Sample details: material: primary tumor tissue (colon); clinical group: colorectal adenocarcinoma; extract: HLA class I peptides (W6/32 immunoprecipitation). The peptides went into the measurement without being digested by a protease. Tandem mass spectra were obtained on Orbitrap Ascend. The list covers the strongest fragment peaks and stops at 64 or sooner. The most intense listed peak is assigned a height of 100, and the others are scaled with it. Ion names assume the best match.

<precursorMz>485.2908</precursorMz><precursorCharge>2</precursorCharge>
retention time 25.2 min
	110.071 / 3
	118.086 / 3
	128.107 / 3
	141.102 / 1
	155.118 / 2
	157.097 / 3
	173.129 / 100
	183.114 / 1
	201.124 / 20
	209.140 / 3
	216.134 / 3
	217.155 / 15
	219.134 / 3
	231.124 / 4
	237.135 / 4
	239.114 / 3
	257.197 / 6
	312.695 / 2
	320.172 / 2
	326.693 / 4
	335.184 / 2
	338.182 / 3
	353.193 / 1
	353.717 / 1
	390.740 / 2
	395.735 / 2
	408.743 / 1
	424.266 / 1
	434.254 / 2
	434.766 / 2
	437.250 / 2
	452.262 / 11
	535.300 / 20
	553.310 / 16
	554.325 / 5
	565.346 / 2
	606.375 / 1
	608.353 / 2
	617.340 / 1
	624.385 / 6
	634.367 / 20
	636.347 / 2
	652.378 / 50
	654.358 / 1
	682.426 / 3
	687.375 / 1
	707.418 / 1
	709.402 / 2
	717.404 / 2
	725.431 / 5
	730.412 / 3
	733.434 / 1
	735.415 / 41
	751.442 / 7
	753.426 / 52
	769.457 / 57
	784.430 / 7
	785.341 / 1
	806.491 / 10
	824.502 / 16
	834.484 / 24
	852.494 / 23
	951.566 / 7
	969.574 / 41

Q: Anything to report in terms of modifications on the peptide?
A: Nope.

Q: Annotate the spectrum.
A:
| m/z | ion |
|---|---|
| 118.086 | y1 |
| 217.155 | y2 |
| 554.325 | y5 |
| 682.426 | y6 |
| 769.457 | y7 |
| 434.766 | y8++ |
| 201.124 | b2 |
| 553.310 | b5 |
| 652.378 | b6 |
| 326.693 | b6++ |
| 753.426 | b7 |
| 852.494 | b8 |
| 751.442 | y7-H2O |
| 183.114 | b2-H2O |
| 535.300 | b5-H2O |
| 634.367 | b6-H2O |
| 735.415 | b7-H2O |
| 834.484 | b8-H2O |
| 173.129 | a2 |
| 624.385 | a6 |
| 725.431 | a7 |
| 824.502 | a8 |
| 969.574 | precursor |
| 209.140 | int(HV-CO) |
| 216.134 | int(SK) |
| 237.135 | int(HV) |
| 320.172 | int(HVT-H2O) |
| 335.184 | int(SKH-H2O) |
| 338.182 | int(HVT) |
| 353.193 | int(SKH) |
| 437.250 | int(HVTV) |
| 452.262 | int(VSKH) |
| 110.071 | imm(H) |

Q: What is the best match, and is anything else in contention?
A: TVSKHVTVV (very strong, 99%)

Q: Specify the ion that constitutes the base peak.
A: That peak, m/z 173.129, is a2: the first 2 residues (TV), charge 1+, minus CO.

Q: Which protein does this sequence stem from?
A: Vacuolar protein sorting-associated protein 45 (VPS45, Q9NRW7), residues 327 to 335.

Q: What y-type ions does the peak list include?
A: y1, y2, y5, y6, y7 and y8.

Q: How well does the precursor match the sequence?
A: m/z (calc) = 485.2900; error = +1.6 ppm.